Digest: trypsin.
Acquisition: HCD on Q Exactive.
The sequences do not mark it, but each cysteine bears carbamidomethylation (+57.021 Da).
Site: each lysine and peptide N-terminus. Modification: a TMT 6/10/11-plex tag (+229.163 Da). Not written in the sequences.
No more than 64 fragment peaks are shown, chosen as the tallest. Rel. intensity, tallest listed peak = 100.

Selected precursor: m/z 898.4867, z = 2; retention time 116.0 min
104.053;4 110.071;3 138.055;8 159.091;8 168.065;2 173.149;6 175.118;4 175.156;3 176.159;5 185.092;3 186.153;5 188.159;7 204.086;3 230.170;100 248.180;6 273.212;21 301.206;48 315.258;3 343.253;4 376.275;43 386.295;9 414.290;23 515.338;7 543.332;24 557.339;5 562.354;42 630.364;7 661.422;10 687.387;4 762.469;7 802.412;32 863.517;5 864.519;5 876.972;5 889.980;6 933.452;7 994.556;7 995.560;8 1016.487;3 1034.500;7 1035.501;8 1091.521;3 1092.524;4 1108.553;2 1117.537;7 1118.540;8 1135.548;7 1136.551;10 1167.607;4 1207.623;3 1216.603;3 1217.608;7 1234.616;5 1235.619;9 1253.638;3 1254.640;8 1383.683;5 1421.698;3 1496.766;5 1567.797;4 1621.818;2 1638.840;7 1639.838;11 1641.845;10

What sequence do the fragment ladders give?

The 2+ precursor ion, m/z 898.4867, has neutral mass 1794.959 Da.

For the y series, read from the C-terminus and start from water plus a proton (19.018):
y1 376.275: +357.257 = K(+229.16)
y2 562.354: +186.079 = W
y3 661.422: +99.068 = V
y4 762.469: +101.047 = T
y5 863.517: +101.048 = T
y6 994.556: +131.039 = M
y ion 1253.638: +259.082 = a mass that would fit C(+57.02) + V, or M + Q
What remains between the final y ion and the whole peptide (MH+)? 542.33 = an unresolved gap

The b-ion series, read from the N-terminus, with a start of 1.007 (one proton):
b1 301.206: +300.199 = A with the terminal +229.16
b2 414.290: +113.084 = L/I
b3 543.332: +129.042 = E
b4 630.364: +87.032 = S
b5 687.387: +57.023 = G
b6 802.412: +115.025 = D
b7 933.452: +131.040 = M
b8 1034.500: +101.048 = T
b9 1135.548: +101.048 = T
b10 1234.616: +99.068 = V
Going from the last b ion to the whole peptide (MH+ minus water): 543.34 = a mass that would fit K(+229.16) + W

The peptide assignment is ALESGDMTTVWK, for which the calculated mass is 1794.959 Da. The masses do not tell L from I, so that choice is not read from the ladders.

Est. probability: 99%
Interpreted peaks:
| m/z | ion |
|---|---|
| 104.053 | imm M |
| 159.091 | imm W |
| 230.170 | cleaved tag |
| 273.212 | a1 |
| 301.206 | b1 |
| 376.275 | y1 |
| 386.295 | a2 |
| 414.290 | b2 |
| 515.338 | a3 |
| 543.332 | b3 |
| 562.354 | y2 |
| 630.364 | b4 |
| 661.422 | y3 |
| 687.387 | b5 |
| 762.469 | y4 |
| 802.412 | b6 |
| 863.517 | y5 |
| 864.519 | y5 13C |
| 933.452 | b7 |
| 994.556 | y6 |
| 995.560 | y6 13C |
| 1016.487 | b8-H2O |
| 1034.500 | b8 |
| 1035.501 | b8 13C |
| 1117.537 | b9-H2O |
| 1118.540 | b9-H2O 13C |
| 1135.548 | b9 |
| 1136.551 | b9 13C |
| 1216.603 | b10-H2O |
| 1234.616 | b10 |
| 1235.619 | y9-H2O |
| 1253.638 | y9 |